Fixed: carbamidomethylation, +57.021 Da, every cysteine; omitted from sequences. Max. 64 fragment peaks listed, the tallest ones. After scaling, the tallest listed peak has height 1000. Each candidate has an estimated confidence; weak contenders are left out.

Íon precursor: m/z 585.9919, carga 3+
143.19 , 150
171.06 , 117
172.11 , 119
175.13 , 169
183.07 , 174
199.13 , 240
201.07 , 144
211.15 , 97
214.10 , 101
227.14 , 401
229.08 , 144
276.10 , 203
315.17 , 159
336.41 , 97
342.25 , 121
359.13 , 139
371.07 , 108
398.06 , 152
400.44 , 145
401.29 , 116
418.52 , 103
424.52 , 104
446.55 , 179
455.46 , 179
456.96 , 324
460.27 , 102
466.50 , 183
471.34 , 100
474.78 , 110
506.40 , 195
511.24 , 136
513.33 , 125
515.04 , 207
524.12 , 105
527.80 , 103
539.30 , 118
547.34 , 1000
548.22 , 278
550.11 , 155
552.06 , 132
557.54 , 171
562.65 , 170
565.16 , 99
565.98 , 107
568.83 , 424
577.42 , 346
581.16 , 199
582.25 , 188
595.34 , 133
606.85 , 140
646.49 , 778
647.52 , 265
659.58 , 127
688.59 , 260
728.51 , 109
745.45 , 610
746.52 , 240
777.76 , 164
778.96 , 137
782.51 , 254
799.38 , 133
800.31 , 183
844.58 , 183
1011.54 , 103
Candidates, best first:
1. AENVENAALVVVSTAIR	firm, 99%
Calculated monoisotopic mass: 1754.9527 Da; Precursor mass error: +0.7 ppm; Intensity explained: 43%; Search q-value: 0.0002; Species: Methylorubrum extorquens; Measured neutral mass: 1754.954 Da
Assignments:
175.13 y1
183.07 b2-H2O
201.07 b2
315.17 b3
342.25 y3-NH3
359.13 y3
400.44 b8 2+
456.96 b9 2+
460.27 y4
515.04 y10 2+
547.34 y5
548.22 y5 M+1
646.49 y6
647.52 y6 M+1
728.51 b7 or y7-NH3
745.45 y7
746.52 y7 M+1
799.38 b8
844.58 y8
1011.54 b10

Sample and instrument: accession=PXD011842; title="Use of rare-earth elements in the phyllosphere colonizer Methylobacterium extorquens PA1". The sample was taken from Methylorubrum extorquens PA1. Experimental condition: strain: PA1; material: bacterial cells; setting: in planta (Arabidopsis thaliana phyllosphere). Digested with trypsin. The instrument in this experiment was Orbitrap Fusion; ions were fragmented by HCD. Low-resolution MS/MS; allow 0.5 m/z on fragment masses.